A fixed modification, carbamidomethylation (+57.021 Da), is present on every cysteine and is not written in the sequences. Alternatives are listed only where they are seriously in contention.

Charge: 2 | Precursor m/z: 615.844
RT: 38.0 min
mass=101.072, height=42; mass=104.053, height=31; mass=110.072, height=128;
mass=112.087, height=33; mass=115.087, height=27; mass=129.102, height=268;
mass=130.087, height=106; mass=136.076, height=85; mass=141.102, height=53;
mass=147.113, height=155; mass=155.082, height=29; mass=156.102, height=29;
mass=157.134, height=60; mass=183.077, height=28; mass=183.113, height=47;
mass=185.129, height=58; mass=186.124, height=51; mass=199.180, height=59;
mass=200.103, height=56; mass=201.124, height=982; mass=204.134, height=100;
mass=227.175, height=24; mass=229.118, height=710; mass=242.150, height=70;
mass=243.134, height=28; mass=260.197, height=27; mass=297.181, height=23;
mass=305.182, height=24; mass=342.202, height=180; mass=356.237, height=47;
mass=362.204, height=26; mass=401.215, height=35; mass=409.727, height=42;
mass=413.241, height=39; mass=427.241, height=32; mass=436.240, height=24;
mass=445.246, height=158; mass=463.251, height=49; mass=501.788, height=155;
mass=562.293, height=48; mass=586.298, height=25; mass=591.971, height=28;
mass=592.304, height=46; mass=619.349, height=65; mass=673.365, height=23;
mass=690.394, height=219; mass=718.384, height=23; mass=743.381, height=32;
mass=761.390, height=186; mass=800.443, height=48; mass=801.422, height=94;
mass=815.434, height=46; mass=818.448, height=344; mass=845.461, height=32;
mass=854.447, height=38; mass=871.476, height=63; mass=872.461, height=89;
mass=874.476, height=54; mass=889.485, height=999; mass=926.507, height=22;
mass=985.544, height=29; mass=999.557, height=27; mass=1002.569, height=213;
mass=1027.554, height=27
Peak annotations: y(1)+ +K 147.113, y(2)+ +G 204.134, y(3)+ +T 305.182, y(4)+ +G 362.204, y(5)+ +T 463.251, y(6)+ +R 619.349, y(7)+ +A 690.394, y(8)+ +Q 818.448, y(8)++ 409.727, y(9)+ +A 889.485, y(9)++ 445.246, y(10)+ +I 1002.569, y(10)++ 501.788, b(2)+ +DL 229.118, b(3)+ +I 342.202, b(4)+ +A 413.241, b(9)+ 926.507, b(10)+ +T 1027.554, y(1)-H2O+ 129.102, y(1)-NH3+ 130.087, y(2)-H2O+ 186.124, y(7)-NH3+ 673.365, y(8)-H2O+ 800.443, y(8)-NH3+ 801.422, y(8)-NH3++ 401.215, y(9)-H2O+ 871.476, y(9)-NH3+ 872.461, y(9)-H2O++ 436.240, y(10)-NH3+ 985.544, a(2)+ 201.124, a(10)+ 999.557, internal IA-CO 157.134, internal IA 185.129, internal LI-CO 199.180, internal AQ 200.103, internal LI 227.175, internal AQAR 427.241, Q immonium 101.072, R-NH3 immonium 112.087
Suggested sequence: DLIAQARTGTGK - 0.99
Modifications: none | Bond coverage: 10 of 11 | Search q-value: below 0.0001 | Precursor neutral mass: 1229.673 Da | Stretches of unproven order: D1-L2

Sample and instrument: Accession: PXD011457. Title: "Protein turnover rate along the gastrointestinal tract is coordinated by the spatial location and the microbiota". Sample source (organism): Mus musculus. Recorded for this sample: fraction: SAX fraction pH 11. Proteolysis: trypsin. Ion dissociation was performed by HCD.